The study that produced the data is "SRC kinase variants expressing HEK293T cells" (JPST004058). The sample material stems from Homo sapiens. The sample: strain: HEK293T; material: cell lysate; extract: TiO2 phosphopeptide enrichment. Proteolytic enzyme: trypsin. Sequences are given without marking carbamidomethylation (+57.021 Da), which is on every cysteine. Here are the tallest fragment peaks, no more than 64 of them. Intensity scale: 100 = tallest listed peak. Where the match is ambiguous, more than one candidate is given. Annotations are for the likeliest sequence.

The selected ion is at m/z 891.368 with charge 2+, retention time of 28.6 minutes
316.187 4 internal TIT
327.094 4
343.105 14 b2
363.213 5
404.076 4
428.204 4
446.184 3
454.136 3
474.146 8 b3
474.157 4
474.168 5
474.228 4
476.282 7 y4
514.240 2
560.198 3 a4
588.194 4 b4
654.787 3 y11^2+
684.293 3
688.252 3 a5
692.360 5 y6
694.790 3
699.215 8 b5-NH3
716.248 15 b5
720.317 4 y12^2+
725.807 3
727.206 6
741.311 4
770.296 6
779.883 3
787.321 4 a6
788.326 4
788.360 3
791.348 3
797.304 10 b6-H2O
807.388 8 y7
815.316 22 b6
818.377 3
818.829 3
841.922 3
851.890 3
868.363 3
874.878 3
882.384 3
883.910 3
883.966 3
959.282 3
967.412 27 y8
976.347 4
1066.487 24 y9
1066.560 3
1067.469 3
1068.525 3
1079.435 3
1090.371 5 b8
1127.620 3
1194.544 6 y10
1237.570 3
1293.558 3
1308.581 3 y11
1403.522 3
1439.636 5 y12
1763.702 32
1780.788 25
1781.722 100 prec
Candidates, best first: {"VY(ph)MNQVCDDTITSR": 0.99}
Monoisotopic mass: 1780.7161 Da; Bonds covered: 8 of 13; Protein: Armadillo repeat-containing X-linked protein 3 (ARMCX3, Q9UH62); Location: 202-215; Species: Homo sapiens; Precursor neutral mass: 1780.721 Da